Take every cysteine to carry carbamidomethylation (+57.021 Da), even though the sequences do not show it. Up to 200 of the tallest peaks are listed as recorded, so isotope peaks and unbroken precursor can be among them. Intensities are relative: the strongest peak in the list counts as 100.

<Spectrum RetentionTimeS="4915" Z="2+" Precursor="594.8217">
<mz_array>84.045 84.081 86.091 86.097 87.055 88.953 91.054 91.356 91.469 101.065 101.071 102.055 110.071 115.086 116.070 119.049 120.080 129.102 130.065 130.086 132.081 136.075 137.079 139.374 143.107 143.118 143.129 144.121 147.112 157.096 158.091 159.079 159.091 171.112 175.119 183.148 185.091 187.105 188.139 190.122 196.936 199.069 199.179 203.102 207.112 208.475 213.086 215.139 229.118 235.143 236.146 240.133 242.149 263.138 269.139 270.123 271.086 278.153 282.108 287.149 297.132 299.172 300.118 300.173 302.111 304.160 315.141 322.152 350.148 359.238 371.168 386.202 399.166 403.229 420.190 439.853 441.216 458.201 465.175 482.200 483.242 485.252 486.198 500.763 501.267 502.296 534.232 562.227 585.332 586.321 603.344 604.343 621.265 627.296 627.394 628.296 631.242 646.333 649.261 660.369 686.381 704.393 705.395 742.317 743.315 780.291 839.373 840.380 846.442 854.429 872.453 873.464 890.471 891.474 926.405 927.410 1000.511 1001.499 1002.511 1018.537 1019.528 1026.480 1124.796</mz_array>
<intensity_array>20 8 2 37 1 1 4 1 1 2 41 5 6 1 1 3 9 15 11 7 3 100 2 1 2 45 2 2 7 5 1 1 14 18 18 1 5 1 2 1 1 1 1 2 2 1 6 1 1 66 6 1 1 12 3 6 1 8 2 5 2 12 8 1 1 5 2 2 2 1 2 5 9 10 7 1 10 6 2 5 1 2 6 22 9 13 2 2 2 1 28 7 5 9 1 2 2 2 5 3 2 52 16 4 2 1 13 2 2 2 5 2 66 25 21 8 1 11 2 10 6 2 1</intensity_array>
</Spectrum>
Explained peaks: 84.045 immonium E-H2O; 86.097 immonium L/I; 101.071 immonium Q; 102.055 immonium E; 143.118 a2; 144.121 a2 isotope; 158.091 y1-NH3; 159.091 immonium W; 171.112 b2; 175.119 y1; 185.091 internal-TT-H2O; 203.102 internal-TT; 229.118 internal-VE; 242.149 internal-LQ; 299.172 b3; 300.173 b3 isotope; 304.160 y2; 386.202 y3-NH3; 403.229 y3; 485.252 b4; 500.763 y8-H2O++; 501.267 y8-H2O++ isotope; 502.296 y4; 585.332 y5-H2O; 586.321 y5-NH3; 603.344 y5; 604.343 y5 isotope; 686.381 y6-H2O; 704.393 y6; 705.395 y6 isotope; 872.453 y7-H2O; 890.471 y7; 891.474 y7 isotope; 1000.511 y8-H2O; 1001.499 y8-NH3; 1002.511 y8-NH3 isotope; 1018.537 y8
Proposed sequence: GLQWTTVVER
Chance of being right: 0.99
Mods: none
Theoretical neutral mass: 1187.6299 Da
Error: -0.9 ppm
Intensity explained: 51%
Bond coverage: 8 of 9
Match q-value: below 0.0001
Source protein: non-specific serine/threonine protein kinase (MEDL_25752, A0A8S3S4F5)
Taxon: Mytilus edulis
Precursor neutral mass: 1187.629 Da
Order not fixed by the main ion series: G1-L2
Probable co-eluting peptide: YVSPDWYMK/2 at m/z 594.77, with 147.112 y1; 263.138 b2; 278.153 y2; 441.216 y3; 627.296 y4; 742.317 y5; 839.373 y6; 926.405 y7

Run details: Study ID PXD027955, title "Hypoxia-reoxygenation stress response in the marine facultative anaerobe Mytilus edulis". This sample is of Mytilus edulis origin. Experimental condition: material: digestive gland mitochondria; extract: phosphoprotein enrichment; treatment: hypoxia-reoxygenation (10 min anoxia, 15 min reoxygenation). The enzyme used for digestion was trypsin. Instrument for these spectra: Q Exactive.